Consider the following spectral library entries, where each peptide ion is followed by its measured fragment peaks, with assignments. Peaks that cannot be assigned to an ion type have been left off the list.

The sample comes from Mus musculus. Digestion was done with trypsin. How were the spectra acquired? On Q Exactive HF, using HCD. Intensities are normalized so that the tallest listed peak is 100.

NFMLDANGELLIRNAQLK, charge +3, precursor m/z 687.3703
101.071  5.4 "imm Q"
104.053  21.5 "imm M"
120.081  37.2 "imm F"
129.102  14.3 "y(1)-H2O"
130.086  7.8 "y(1)-NH3"
147.113  17.5 "y(1)"
201.124  4.0 "LD-CO internal"
217.136  11.6 "ML-CO internal"
229.118  5.3 "LD internal"
234.124  100.0 "a(2)"
245.092  3.2 "b(2)-NH3"
245.133  4.3 "ML internal"
251.122  6.2 "FM-CO internal"
260.197  15.1 "y(2)"
262.118  45.7 "b(2)"
279.116  3.5 "FM internal"
300.156  2.7 "LDA internal"
301.115  3.2 "DAN internal"
360.158  8.7 "MLD internal"
375.148  3.2 "b(3)-H2O"
376.133  7.6 "b(3)-NH3"
393.159  33.4 "b(3)"
534.846  3.5 "y(9) 2+"
627.883  6.6 "y(11) 2+"
684.900  11.4 "y(12) 2+"
711.909  3.7 "y(13)-NH3 2+"
712.407  4.7 "y(6)-NH3"
720.419  28.1 "y(13) 2+"
729.437  10.6 "y(6)"
769.423  5.9 "y(14)-NH3 2+"
777.932  45.2 "y(14) 2+"
825.965  5.8 "y(15)-NH3 2+"
834.475  46.3 "y(15) 2+"
842.523  9.2 "y(7)"
891.483  6.3 "y(16)-NH3 2+"
899.995  38.5 "y(16) 2+"
955.604  9.4 "y(8)"
1068.695  10.7 "y(9)"
1254.750  7.9 "y(11)"
1368.798  4.5 "y(12)"
Assignment confidence: 99%

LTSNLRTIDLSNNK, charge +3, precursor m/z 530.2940
129.102  46.8 "y(1)-H2O"
130.086  16.9 "y(1)-NH3"
147.113  28.8 "y(1)"
173.128  17.6 "LS-CO internal"
187.144  65.4 "a(2)"
197.128  12.6 "b(2)-H2O"
201.123  12.4 "LS internal"
202.082  8.8 "SN internal"
215.139  29.9 "b(2)"
244.129  11.5 "y(2)-NH3"
261.156  19.2 "y(2)"
375.199  10.7 "y(3)"
462.230  18.5 "y(4)"
558.293  5.5 "y(5)-NH3"
575.314  25.6 "y(5)"
587.332  5.2 "y(10) 2+"
644.351  14.6 "y(11) 2+"
678.863  5.0 "y(12)-H2O 2+"
679.361  12.5 "y(12)-NH3 2+"
687.870  100.0 "y(12) 2+"
690.343  12.8 "y(6)"
729.387  9.0 "y(13)-H2O 2+"
729.884  15.9 "y(13)-NH3 2+"
738.393  78.5 "y(13) 2+"
786.440  5.8 "b(7)"
1014.554  5.6 "b(9)"
Assignment confidence: 99%